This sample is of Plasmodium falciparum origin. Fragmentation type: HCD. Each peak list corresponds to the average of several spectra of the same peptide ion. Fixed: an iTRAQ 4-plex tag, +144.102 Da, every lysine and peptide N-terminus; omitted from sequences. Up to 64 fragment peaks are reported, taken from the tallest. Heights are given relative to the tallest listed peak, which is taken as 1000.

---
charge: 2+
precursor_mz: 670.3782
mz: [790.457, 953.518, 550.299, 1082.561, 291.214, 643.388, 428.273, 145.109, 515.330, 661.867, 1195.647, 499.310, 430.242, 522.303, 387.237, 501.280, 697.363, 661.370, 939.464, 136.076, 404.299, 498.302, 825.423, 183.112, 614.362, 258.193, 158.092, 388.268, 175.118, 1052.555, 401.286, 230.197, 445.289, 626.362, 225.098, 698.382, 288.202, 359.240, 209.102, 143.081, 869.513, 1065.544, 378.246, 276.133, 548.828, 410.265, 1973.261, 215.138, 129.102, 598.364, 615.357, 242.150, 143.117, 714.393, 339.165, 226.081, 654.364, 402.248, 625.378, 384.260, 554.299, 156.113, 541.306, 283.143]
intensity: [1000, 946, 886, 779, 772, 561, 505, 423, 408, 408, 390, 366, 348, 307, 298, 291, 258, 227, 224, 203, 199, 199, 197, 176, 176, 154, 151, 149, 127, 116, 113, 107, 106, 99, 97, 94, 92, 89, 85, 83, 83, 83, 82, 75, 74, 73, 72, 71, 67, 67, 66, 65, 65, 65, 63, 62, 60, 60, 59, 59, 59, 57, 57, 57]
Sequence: IEYFQNLLR, probability 99%
Modifications: only the fixed ones
Formula: C60[13C]3H98N15[15N]O16
Calculated mass: 1338.7418 Da
Share of listed intensity explained: 62%
From protein: U1 small nuclear ribonucleoprotein C (PF08_0084, Q8IAW3)
Taxon: Plasmodium falciparum
Residues whose order the peaks leave open: none
Fragment annotation: y6 790.457; y7 953.518; b3 550.299; y8 1082.561; y5 643.388; intact tag 145.109; y4 515.330; p-17^2+ 661.867; a3 522.303; b2 387.237; b4 697.363; p-18^2+ 661.370; b6 939.464; Y immonium 136.076; y4-17 498.302; b5 825.423; b1 258.193; y1-17 158.092; y1 175.118; b7 1052.555; y3 401.286; a1 230.197; y5-17 626.362; y2 288.202; a2 359.240; y8-17 1065.544; internal FQ 276.133; y3-17 384.260